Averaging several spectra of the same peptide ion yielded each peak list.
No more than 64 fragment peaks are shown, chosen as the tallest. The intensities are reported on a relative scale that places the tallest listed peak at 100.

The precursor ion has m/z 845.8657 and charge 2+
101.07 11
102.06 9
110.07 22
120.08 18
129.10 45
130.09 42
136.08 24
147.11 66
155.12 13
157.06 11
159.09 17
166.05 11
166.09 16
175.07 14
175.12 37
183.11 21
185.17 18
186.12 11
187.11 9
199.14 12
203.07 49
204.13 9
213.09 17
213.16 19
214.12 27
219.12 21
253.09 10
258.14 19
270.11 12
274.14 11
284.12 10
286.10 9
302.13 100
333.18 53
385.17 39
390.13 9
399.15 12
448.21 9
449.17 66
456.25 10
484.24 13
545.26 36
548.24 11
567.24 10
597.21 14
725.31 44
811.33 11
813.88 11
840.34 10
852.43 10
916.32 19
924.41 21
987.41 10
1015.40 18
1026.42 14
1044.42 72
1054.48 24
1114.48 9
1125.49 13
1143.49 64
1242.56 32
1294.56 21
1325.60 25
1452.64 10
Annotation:
* 147.11 = y1
* 333.18 = y3
* 448.21 = y4
* 545.26 = y5
* 840.34 = y8
* 987.41 = y9
* 1044.42 = y10
* 1143.49 = y11
* 1242.56 = y12
* 203.07 = b2
* 302.13 = b3
* 449.17 = b4
* 548.24 = b5
* 129.10 = y1-H2O
* 130.09 = y1-NH3
* 258.14 = y2-H2O
* 1026.42 = y10-H2O
* 1125.49 = y11-H2O
* 1325.60 = y13-CH4SO
* 284.12 = b3-H2O
* 385.17 = b4-CH4SO
* 484.24 = b5-CH4SO
* 924.41 = b9-CH4SO
* 1294.56 = b13-CH4SO
* 175.07 = a2
* 274.14 = a3
* 199.14 = internal VV
* 213.09 = internal PD
* 270.11 = internal PDG
* 399.15 = internal PDGE
* 102.06 = E immonium
* 120.08 = F immonium
Hits:
1. SDVM(ox)VVGFDGTPDGEK with a sodium ion in place of a proton (+21.982 Da); the site is not settled [99%]
Source protein: Ribose import binding protein RbsB (rbsB, P02925) | Taxon: Escherichia coli

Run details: The sample analysed here came from Escherichia coli. The peptide ions were fragmented by HCD.